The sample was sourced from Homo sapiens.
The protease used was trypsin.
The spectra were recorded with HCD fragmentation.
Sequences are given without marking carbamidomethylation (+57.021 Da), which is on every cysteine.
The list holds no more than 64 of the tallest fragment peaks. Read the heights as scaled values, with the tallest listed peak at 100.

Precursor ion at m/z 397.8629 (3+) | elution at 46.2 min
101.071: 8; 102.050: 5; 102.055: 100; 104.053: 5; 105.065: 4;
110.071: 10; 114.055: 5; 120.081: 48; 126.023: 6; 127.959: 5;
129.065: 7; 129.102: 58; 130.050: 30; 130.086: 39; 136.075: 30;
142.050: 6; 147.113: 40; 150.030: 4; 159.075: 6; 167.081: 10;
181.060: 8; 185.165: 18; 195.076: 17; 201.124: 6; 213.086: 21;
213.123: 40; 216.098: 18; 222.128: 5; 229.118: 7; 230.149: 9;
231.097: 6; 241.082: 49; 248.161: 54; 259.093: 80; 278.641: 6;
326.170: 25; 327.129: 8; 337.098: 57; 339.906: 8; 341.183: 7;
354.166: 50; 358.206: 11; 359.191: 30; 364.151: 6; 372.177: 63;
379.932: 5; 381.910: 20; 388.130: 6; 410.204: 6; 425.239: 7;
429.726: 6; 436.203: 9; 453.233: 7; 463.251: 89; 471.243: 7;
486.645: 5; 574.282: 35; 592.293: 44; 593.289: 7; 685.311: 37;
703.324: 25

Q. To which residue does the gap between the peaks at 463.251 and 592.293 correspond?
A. Taking the difference yields 129.042, in agreement with glutamate (E), residue mass 129.043.

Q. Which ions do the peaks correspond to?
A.
101.071  Imm-Q
102.055  a1
129.102  y1-H2O
130.086  y1-NH3
147.113  y1
201.124  internal VE-CO
216.098  internal SQ
229.118  internal VE
230.149  y2-H2O
231.097  a2
241.082  b2-H2O
248.161  y2
259.093  b2
354.166  b3-H2O
358.206  y3-H2O
359.191  y3-NH3
372.177  b3
453.233  b4-H2O
463.251  y4
471.243  b4
574.282  y5-H2O
592.293  y5
703.324  y6-H2O

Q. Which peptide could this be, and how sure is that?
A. EELVEESQTK 99%

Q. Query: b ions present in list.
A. b2, b3 and b4.

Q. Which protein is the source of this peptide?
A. Pseudouridine-5'-phosphatase (PUDP, Q08623), residues 72 to 81.